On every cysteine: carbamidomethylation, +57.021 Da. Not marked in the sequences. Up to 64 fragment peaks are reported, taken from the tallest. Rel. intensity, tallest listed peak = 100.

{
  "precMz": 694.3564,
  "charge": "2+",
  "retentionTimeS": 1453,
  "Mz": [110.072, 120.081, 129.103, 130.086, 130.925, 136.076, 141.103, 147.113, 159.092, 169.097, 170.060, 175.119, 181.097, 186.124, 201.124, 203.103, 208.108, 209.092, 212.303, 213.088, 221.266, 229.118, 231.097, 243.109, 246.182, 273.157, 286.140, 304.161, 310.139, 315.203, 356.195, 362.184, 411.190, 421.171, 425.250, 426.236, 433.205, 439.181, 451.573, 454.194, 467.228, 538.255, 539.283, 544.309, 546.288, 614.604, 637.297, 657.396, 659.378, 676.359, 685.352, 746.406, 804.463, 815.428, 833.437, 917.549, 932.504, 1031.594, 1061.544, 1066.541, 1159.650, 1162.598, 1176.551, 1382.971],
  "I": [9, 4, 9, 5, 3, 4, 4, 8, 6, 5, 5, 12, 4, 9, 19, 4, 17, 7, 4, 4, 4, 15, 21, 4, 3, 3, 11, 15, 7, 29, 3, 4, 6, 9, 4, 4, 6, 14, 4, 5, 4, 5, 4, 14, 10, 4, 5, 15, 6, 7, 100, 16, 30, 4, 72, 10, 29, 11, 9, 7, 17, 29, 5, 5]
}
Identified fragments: 175.119 is y1 +R; 304.161 is y2 +E; 433.205 is y3 +E; 546.288 is y4 +L; 659.378 is y5 +I; 746.406 is y6 +S; 833.437 is y7 +S; 932.504 is y8 +V; 1061.544 is y9 +E; 1162.598 is y10 +T; 815.428 is y7-H2O; 208.108 is b2-H2O; 209.092 is b2-NH3; 310.139 is b3-NH3; 439.181 is b4-NH3; 538.255 is b5-NH3; 1066.541 is b10-H2O; 685.352 is precursor-H2O²⁺; 201.124 is int. SI; 203.103 is int. TE-CO; 213.088 is int. TE-H2O; 229.118 is int. EV; 231.097 is int. TE
Top candidate: QPTEVSSILEER (0.99)
Calculated mass: 1386.6991 Da | Precursor mass error: -0.6 ppm | Bond coverage: 10 of 11 | Source protein: ATP synthase subunit alpha, mitochondrial (ATP1, P07251) | Protein positions: 41-52 | Protein's organism: Saccharomyces cerevisiae | Observed mass: 1386.698 Da

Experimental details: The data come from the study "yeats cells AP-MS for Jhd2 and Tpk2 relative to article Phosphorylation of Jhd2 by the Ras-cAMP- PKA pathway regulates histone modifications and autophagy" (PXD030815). The biological material was derived from Saccharomyces cerevisiae. The sample: material: affinity-purified protein complexes from cell lysate; medium: YPD rich medium; time: grown to OD600 1.0; extract: anti-FLAG or IgG bead affinity purification, on-bead trypsin digest. Cleaved with trypsin. Acquisition details: instrument Q Exactive HF, fragmentation HCD.